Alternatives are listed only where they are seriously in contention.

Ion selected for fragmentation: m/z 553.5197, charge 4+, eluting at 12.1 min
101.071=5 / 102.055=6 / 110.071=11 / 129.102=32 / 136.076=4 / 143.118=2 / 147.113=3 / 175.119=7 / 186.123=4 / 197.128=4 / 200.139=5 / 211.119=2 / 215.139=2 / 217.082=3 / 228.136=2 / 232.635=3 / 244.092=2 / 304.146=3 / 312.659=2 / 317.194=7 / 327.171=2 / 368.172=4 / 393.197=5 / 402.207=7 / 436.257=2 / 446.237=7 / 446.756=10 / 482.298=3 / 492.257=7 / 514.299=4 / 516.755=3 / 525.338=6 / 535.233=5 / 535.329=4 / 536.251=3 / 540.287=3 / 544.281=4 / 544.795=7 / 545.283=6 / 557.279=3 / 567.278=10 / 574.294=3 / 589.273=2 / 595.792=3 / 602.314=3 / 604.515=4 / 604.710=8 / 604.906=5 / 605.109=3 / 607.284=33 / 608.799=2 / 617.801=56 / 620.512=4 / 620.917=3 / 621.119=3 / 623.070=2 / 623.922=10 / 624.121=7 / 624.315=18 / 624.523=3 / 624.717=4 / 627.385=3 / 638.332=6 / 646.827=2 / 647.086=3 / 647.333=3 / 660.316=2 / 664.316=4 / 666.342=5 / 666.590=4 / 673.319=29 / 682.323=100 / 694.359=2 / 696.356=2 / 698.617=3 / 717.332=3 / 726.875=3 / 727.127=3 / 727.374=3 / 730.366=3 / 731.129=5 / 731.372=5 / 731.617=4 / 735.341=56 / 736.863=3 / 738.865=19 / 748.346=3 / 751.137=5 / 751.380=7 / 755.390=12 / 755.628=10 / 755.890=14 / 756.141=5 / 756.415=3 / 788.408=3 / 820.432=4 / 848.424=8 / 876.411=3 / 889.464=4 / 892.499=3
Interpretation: ARTYDQIETTRQC(+71.04)QEAAR
Match confidence: 90%
PTMs: propionamide on C13
Chemical formula: C89H147N31O33S
Theoretical neutral mass: 2210.0498 Da
Precursor error: -0.1 ppm
Bond coverage: 12 of 17
Species: Akkermansia muciniphila
Observed mass: 2210.050 Da
Annotated peaks: 175.119 = y1, 317.194 = y3, 446.237 = y4, 574.294 = y5, 748.346 = y6, 516.755 = y8^2, 567.278 = y9^2, 617.801 = y10^2, 682.323 = y11^2, 738.865 = y12^2, 492.257 = b4, 607.284 = b5, 304.146 = b5^2, 735.341 = b6, 368.172 = b6^2, 848.424 = b7, 608.799 = y10-H2O^2, 673.319 = y11-H2O^2, 211.119 = b2-NH3, 717.332 = b6-H2O, 820.432 = a7, 244.092 = internal DQ, 101.071 = Imm-Q, 102.055 = Imm-E, 136.076 = Imm-Y

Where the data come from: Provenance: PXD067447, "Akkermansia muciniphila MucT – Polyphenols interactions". The sample under study is from Akkermansia muciniphila ATCC BAA-835. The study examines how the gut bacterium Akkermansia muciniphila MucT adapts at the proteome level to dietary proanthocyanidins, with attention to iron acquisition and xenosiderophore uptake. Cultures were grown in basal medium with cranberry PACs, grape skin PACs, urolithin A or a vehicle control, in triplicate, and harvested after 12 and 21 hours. Sample conditions: strain: MucT (ATCC BAA-835); material: cells; medium: basal medium; treatment: vehicle control; time: 12 h. Proteins were proteolysed with trypsin. Run on Orbitrap Exploris 480, fragmented with HCD.